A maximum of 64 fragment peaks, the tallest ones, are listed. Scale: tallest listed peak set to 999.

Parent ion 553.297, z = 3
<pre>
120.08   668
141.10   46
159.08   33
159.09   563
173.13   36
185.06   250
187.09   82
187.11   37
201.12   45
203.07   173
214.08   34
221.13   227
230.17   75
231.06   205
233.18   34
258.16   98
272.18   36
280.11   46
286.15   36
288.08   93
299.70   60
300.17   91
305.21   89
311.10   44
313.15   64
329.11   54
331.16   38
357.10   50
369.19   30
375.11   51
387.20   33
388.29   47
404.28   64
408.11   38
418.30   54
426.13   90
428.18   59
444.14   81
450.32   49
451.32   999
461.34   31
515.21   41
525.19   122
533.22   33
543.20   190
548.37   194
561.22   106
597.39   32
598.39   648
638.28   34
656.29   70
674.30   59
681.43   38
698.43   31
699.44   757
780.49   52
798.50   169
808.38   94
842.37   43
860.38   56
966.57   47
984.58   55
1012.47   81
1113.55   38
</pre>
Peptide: DDGSSVIWVTFK(tmtpro), 0.99
Elemental formula: C70[13C]7H117N15[15N]2O23; Matched intensity: 74%; Cleavages seen: 9 of 11; Protein match: Coactosin-like protein (Cotl1, B0BNA5); Protein positions: 19-30; Observed mass: 1656.869 Da; Residues whose order the peaks leave open: S5-V6
Peaks accounted for:
- 120.08: imm(F)
- 159.09: imm(W)
- 173.13: internal-VT-CO
- 187.11: internal-SV
- 201.12: internal-VT
- 203.07: a2
- 231.06: b2
- 258.16: internal-WV-CO
- 272.18: internal-IW-CO
- 286.15: internal-WV
- 288.08: b3
- 299.70: y2²⁺
- 300.17: internal-IW
- 305.21: cleaved tag
- 331.16: internal-GSSV
- 357.10: b4-H2O
- 369.19: internal-WVT-H2O
- 375.11: b4
- 387.20: internal-WVT
- 444.14: b5-H2O
- 451.32: y1
- 533.22: a6
- 543.20: b6-H2O
- 561.22: b6
- 598.39: y2
- 656.29: b7-H2O
- 674.30: b7
- 681.43: y3-H2O
- 699.44: y3
- 780.49: y4-H2O
- 798.50: y4
- 842.37: b8-H2O
- 860.38: b8
- 966.57: y5-H2O
- 984.58: y5

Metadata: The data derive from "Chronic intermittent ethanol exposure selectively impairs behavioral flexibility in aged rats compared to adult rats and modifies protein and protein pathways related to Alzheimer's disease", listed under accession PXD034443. The sample is from Rattus norvegicus. Sample details: material: hippocampus; time: aged (70 weeks old at start); tmt mix: ethanol gavage and water gavage rats; fraction: 2. Digestion enzyme: trypsin. MS used: Q Exactive HF.